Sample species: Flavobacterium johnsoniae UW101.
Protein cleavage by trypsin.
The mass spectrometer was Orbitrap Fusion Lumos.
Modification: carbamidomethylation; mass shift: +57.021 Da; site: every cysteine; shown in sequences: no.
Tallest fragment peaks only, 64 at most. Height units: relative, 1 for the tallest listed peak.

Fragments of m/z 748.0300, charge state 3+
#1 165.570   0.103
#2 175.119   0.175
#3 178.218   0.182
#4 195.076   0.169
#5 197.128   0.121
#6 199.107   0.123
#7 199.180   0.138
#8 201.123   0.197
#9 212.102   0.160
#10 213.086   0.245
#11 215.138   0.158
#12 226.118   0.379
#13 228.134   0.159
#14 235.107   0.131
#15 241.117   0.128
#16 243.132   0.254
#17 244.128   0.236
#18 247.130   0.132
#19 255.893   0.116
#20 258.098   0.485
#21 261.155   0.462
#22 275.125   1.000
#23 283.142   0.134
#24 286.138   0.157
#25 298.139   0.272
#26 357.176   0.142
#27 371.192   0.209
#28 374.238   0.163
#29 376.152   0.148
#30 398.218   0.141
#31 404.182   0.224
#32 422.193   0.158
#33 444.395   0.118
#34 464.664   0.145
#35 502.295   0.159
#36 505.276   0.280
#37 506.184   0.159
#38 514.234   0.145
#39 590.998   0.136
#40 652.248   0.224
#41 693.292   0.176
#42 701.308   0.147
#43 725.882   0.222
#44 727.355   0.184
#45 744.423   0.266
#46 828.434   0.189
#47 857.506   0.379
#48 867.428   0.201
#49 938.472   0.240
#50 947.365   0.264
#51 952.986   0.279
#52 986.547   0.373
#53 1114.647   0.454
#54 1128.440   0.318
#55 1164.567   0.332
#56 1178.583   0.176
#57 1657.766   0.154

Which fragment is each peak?
- 261.155: y2
- 374.238: y3
- 502.295: y4
- 744.423: y6
- 857.506: y7
- 986.547: y8
- 1114.647: y9
- 275.125: b2
- 422.193: b3
- 652.248: b5
- 464.664: b7++
- 1128.440: b9
- 693.292: b11++
- 244.128: y2-NH3
- 404.182: b3-H2O
- 506.184: b8-H2O++
- 247.130: a2
- 371.192: int(LEQ)

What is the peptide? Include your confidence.
HHFDDM[Oxidation]ETVKEILEQLNK - very strong, 99%